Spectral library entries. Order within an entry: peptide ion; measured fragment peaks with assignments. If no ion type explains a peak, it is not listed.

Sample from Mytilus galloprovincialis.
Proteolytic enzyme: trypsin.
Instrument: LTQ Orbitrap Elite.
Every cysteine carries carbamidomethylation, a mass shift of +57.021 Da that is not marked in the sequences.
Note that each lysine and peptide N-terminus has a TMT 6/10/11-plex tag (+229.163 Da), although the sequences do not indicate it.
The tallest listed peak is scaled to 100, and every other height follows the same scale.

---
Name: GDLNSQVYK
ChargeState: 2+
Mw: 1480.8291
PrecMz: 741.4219
peaks:
  - [136.076, 6, "Y immonium"]
  - [230.170, 100, "tag ion"]
  - [330.140, 3, "internal NSQ"]
  - [376.275, 40, "y(1)"]
  - [402.218, 60, "b(2)"]
  - [487.305, 9, "a(3)"]
  - [515.304, 14, "b(3)"]
  - [539.339, 41, "y(2)"]
  - [629.346, 31, "b(4)"]
  - [638.408, 26, "y(3)"]
  - [688.378, 9, "a(5)"]
  - [716.378, 27, "b(5)"]
  - [766.457, 9, "y(4)"]
  - [816.441, 25, "a(6)"]
  - [826.413, 10, "b(6)-H2O"]
  - [844.435, 76, "b(6)"]
  - [853.489, 12, "y(5)"]
  - [943.500, 55, "b(7)"]
  - [967.539, 20, "y(6)"]
  - [1080.607, 13, "y(7)"]
  - [1106.566, 19, "b(8)"]
Match probability: 99%